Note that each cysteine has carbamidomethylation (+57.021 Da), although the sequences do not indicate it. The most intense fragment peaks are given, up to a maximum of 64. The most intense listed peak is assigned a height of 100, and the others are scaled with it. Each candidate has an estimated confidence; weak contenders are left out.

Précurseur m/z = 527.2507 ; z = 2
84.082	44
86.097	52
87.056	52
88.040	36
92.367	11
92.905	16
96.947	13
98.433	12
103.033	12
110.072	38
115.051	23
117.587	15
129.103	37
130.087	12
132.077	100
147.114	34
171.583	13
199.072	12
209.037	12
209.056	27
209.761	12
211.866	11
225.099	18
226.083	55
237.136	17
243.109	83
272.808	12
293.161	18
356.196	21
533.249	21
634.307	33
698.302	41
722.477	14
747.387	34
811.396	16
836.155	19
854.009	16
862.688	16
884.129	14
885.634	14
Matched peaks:
| m/z | ion |
|---|---|
| 147.114 | y1+ |
| 698.302 | y6+ |
| 811.396 | y7+ |
| 243.109 | b2+ |
| 356.196 | b3+ |
| 129.103 | y1-H2O+ |
| 130.087 | y1-NH3+ |
| 634.307 | y6-CH4SO+ |
| 225.099 | b2-H2O+ |
| 226.083 | b2-NH3+ |
| 87.056 | a1+ |
| 84.082 | imm K-NH3 |
| 86.097 | imm L/I |
Interpretation: NQLTSM(ox)SEK
P(correct): 0.90
Modifications: oxidation on M6; Elemental formula: C41H72N12O18S; Theoretical neutral mass: 1052.4808 Da; Mass error: +5.7 ppm; Share of listed intensity explained: 47%; Bonds covered: 3 of 8; Protein: Flagellar motor rotation protein MotB (MotB, Q1PZJ0); Residues: 51-59; Species: Kuenenia stuttgartiensis; Order not fixed by the main ion series: N1-Q2, T4-E8

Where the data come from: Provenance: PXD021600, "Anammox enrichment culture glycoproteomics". The study's record names Candidatus Kuenenia stuttgartensis and Candidatus Brocadia sapporoensis. The sample: material: enrichment culture biomass. Protease: trypsin. Mass spectrometer: Q Exactive. Fragmentation method: HCD.